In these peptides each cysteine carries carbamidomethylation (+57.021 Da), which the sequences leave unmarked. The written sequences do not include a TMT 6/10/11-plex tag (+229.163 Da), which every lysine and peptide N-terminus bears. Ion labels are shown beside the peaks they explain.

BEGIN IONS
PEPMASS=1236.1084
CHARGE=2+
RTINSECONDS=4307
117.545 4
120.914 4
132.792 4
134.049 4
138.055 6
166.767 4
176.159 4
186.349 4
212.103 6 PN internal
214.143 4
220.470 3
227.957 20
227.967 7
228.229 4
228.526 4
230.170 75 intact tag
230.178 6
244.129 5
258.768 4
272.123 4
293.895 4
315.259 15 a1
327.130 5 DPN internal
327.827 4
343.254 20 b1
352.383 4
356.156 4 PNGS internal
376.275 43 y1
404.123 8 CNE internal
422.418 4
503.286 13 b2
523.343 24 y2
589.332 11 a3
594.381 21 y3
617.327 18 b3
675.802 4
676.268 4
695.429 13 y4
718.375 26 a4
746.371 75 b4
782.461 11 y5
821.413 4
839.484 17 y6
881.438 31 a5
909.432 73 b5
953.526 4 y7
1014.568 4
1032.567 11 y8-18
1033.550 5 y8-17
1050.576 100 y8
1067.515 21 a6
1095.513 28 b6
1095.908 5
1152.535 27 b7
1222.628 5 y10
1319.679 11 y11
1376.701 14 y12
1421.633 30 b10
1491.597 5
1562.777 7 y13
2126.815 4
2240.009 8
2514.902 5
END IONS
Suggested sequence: LCNEYWGPGDPNGSTAFK
Match confidence: 99%
Alternatives: n/a
Theoretical neutral mass: 2470.1993 Da; Error: +1.2 ppm; Intensity explained: 83%

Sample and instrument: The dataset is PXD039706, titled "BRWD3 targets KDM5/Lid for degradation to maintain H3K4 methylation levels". Origin (species): Drosophila melanogaster. Recorded for this sample: material: embryos; time: 18-24 h after egg laying; extract: anti-HA immunoprecipitation; mixed conditions: BRWD3-HA IP and Oregon-R control IP, 3 replicates each. The digesting enzyme was trypsin. Note that the data were acquired on Orbitrap Fusion with HCD fragmentation.